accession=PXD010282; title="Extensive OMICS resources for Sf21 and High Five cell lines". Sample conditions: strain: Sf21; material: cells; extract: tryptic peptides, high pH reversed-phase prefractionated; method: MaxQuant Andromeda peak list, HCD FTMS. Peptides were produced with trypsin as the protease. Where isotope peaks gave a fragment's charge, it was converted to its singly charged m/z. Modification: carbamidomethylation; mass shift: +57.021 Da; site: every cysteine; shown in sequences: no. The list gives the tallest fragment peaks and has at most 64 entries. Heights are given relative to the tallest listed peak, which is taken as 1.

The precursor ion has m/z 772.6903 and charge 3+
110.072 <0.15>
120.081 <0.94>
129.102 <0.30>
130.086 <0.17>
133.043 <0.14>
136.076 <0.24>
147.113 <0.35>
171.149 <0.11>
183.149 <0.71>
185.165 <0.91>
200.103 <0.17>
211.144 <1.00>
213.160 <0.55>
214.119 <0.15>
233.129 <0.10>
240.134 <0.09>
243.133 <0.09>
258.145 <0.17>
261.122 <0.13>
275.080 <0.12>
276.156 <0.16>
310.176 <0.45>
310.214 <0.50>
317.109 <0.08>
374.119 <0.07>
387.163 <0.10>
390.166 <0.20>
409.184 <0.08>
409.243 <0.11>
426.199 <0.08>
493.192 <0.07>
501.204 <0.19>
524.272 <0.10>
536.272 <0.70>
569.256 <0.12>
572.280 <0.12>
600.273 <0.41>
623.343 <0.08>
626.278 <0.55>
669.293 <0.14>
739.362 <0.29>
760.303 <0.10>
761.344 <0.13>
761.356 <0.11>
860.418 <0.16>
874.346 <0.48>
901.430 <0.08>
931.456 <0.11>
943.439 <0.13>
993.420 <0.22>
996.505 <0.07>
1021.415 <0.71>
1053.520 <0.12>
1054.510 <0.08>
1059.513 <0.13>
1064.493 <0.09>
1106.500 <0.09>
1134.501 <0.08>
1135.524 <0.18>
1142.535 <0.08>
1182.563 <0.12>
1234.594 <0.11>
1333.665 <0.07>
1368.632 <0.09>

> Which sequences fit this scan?
RDDNVCNFLEGGSLIGGSDYK [confident, 99%]

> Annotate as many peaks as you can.
147.113: y1, 310.176: y2, 569.256: y5, 626.278: y6, 739.362: y7, 996.505: y10, 1053.520: y11, 1182.563: y12, 387.163: b3, 501.204: b4, 600.273: b5, 760.303: b6, 874.346: b7, 1021.415: b8, 1134.501: b9, 129.102: y1-H2O, 130.086: y1-NH3, 572.280: a5, 993.420: a8, 1106.500: a9, 240.134: int(GSL-H2O), 258.145: int(GSL), 317.109: int(GGSD), 120.081: imm. F, 133.043: imm. C(cam), 136.076: imm. Y

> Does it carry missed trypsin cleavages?
Missed cleavage count: 1; located after R1.

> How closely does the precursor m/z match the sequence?
By calculation the m/z is 772.6902, which means an error of +0.1 ppm.